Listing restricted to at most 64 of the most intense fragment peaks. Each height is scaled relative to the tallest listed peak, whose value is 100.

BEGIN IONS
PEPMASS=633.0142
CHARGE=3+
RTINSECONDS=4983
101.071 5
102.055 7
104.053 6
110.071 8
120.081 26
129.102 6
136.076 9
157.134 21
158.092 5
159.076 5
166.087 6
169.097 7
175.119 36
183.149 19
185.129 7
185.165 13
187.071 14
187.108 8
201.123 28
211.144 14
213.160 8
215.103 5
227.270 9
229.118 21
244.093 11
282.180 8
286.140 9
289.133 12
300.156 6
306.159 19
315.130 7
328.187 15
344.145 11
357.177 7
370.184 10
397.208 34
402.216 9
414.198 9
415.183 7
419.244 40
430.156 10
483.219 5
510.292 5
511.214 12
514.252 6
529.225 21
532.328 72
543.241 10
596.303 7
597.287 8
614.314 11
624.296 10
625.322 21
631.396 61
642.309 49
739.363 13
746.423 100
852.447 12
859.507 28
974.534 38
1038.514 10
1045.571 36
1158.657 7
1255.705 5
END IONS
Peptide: VGEQDLPLADLDVILMR
Reliability: 45%
Also possible: VGEQDLPLADLDVLLMR (45%)
Mass alone cannot separate the I and L versions.
Neutral mass: 1896.021 Da
Labelled peaks under the best match: 101.071 imm. Q; 102.055 imm. E; 104.053 imm. M; 129.102 a_2; 157.134 internal LA-CO; 158.092 y_1-NH3; 159.076 internal GE-CO; 175.119 y_1; 183.149 internal LP-CO; 185.129 internal LA; 185.165 internal VI-CO; 187.071 internal GE; 187.108 internal DV-CO; 201.123 internal DL-CO; 211.144 internal LP; 213.160 internal VI; 215.103 internal DV; 229.118 internal DL; 244.093 internal QD; 282.180 internal PLA; 286.140 b_3; 289.133 y_2-NH3; 300.156 internal LAD; 306.159 y_2; 315.130 internal GEQ; 328.187 internal LDV; 344.145 internal DLD; 357.177 internal QDL; 397.208 internal PLAD; 402.216 y_3-NH3; 414.198 b_4; 415.183 internal ADLD; 419.244 y_3; 430.156 internal GEQD; 510.292 internal PLADL; 511.214 b_5-H2O; 529.225 b_5; 532.328 y_4; 614.314 a_6; 624.296 b_6-H2O; 625.322 internal PLADLD; 631.396 y_5; 642.309 b_6; 739.363 b_7; 746.423 y_6; 852.447 b_8; 859.507 y_7; 974.534 y_8; 1038.514 b_10; 1045.571 y_9; 1158.657 y_10; 1255.705 y_11

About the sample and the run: Protease used: trypsin. Fragmentation method: HCD.